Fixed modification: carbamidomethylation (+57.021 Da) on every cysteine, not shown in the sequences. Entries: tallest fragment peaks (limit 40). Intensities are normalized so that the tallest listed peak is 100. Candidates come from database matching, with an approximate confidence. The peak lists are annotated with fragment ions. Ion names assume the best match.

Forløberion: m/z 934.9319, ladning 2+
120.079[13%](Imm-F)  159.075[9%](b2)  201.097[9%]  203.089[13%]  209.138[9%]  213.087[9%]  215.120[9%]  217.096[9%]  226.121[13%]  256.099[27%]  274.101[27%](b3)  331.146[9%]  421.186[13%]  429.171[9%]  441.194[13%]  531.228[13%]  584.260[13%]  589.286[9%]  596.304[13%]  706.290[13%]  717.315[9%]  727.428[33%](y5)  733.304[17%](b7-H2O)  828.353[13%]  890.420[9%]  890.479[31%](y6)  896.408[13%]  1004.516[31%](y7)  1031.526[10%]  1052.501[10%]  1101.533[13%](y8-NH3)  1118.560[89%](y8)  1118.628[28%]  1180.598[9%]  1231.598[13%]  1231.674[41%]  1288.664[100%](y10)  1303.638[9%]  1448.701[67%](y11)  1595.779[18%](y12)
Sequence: GTDFCGINNYYYIIR
Match confidence: very strong
Calculated mass: 1867.8563 Da; Matched intensity: 55%; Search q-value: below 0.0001; Precursor neutral mass: 1867.849 Da; Stretches of unproven order: G1-T2, G6-I7, Y11-R15

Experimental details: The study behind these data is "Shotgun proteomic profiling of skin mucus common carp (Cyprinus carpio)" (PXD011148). Sample organism: Cyprinus carpio. Mucus solubilized in urea/thiourea/CHAPS lysis buffer, sonicated; 1D SDS-PAGE, silver staining, in-gel trypsin digestion; nano-LC on a 25 cm PepMap C18 column, TripleTOF 5600+ with IDA library runs and SWATH quantification. Sample conditions: material: skin mucus; treatment: non-exposed control; group: non-exposed control. Peptides were generated by digestion with trypsin. The peptides were measured on TripleTOF 5600.